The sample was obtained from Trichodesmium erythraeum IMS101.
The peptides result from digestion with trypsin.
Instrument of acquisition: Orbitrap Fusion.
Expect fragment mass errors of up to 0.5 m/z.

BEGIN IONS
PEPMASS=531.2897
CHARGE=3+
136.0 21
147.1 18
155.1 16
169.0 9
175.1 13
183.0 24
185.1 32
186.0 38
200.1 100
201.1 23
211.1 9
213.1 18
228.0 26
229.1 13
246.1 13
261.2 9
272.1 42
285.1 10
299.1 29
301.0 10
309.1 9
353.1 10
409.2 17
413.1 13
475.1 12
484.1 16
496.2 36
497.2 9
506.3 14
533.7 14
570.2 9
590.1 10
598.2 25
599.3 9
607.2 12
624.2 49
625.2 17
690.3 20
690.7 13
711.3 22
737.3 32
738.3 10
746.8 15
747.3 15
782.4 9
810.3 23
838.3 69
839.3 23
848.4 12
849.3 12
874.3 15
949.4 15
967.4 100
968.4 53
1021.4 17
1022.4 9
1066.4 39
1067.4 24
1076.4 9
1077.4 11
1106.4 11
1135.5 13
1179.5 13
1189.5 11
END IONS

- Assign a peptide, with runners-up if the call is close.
  NLGQLVETLQSHPR [secure, 99%]

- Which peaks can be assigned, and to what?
  a2 (200.1), y8 (967.4), y7 (838.3), y8+i (968.4), y5 (624.2), y2 (272.1), y9 (1066.4), y4 (496.2), y6 (737.3), b2 (228.0), y9+i (1067.4), y7+i (839.3), y3 (409.2), y8^2 (484.1), y8-18 (949.4), y9^2 (533.7), y10 (1179.5), b4 (413.1), y1 (175.1), y5-17 (607.2), b3 (285.1), y6+i (738.3), y10^2 (590.1), b2-17 (211.1), y4+i (497.2)

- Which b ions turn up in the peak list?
  b2, b3 and b4.

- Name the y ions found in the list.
  y1, y2, y3, y4, y5, y6, y7, y8, y9 and y10.